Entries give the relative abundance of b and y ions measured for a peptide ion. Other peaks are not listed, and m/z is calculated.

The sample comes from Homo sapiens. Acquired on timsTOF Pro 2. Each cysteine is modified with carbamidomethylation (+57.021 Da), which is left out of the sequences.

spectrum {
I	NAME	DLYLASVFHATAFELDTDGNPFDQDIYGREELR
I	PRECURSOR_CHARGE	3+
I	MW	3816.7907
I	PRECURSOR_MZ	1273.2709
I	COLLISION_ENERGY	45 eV
Product m/z	Rel. Int.	label
417.2456	0.26	y3
639.8255	1.00	y10²⁺
645.3299	0.26	b12²⁺
663.3348	0.23	b6
762.4033	0.51	b7
904.9318	0.88	y15²⁺
1218.6154	0.77	b11
1334.6138	0.67	b24²⁺
1386.6410	0.23	y24²⁺
1392.1272	0.23	b25²⁺
1528.7047	0.28	y26²⁺
1621.7549	0.49	y28²⁺
}

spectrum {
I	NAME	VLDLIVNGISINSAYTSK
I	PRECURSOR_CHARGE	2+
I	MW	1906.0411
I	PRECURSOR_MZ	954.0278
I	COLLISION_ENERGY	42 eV
Product m/z	Rel. Int.	label
328.1867	0.81	b3
335.1925	0.47	y3
441.2708	0.71	b4
498.2558	0.76	y4
554.3548	1.00	b5
569.2930	0.19	y5
653.4232	0.68	b6
656.3250	0.81	y6
767.4662	0.44	b7
770.3679	0.63	y7
883.4520	0.63	y8
937.5717	0.17	b9
970.4840	0.56	y9
1083.5681	0.17	y10
1140.5895	0.17	y11
1254.6324	0.42	y12
1353.7009	0.20	y13
}

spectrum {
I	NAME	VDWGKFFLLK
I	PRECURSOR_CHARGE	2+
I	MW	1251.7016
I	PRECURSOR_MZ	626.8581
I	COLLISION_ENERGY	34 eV
Product m/z	Rel. Int.	label
401.1819	0.36	b3
520.3494	0.67	y4
795.5127	0.20	y6
852.5342	0.42	y7
1038.6135	1.00	y8
}

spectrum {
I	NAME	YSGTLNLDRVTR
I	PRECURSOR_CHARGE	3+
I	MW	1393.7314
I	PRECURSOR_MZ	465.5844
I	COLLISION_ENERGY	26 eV
Product m/z	Rel. Int.	label
266.1717	0.48	y4²⁺
323.6852	0.23	y5²⁺
375.2350	0.10	y3
437.2487	0.14	y7²⁺
493.7907	1.00	y8²⁺
531.3362	0.31	y4
544.3146	0.26	y9²⁺
572.8253	0.55	y10²⁺
616.3413	0.61	y11²⁺
759.4471	0.22	y6
}

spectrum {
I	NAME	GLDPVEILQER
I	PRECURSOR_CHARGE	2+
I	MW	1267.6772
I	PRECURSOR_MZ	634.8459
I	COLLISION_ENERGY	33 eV
Product m/z	Rel. Int.	label
286.1397	0.68	b3
304.1616	0.60	y2
383.1925	0.11	b4
432.2201	0.12	y3
482.2609	0.26	b5
545.3042	0.91	y4
611.3035	0.45	b6
658.3882	1.00	y5
724.3876	0.65	b7
787.4308	0.60	y6
837.4716	0.79	b8
886.4993	0.25	y7
965.5302	0.15	b9
983.5520	0.58	y8
1098.5790	0.41	y9
}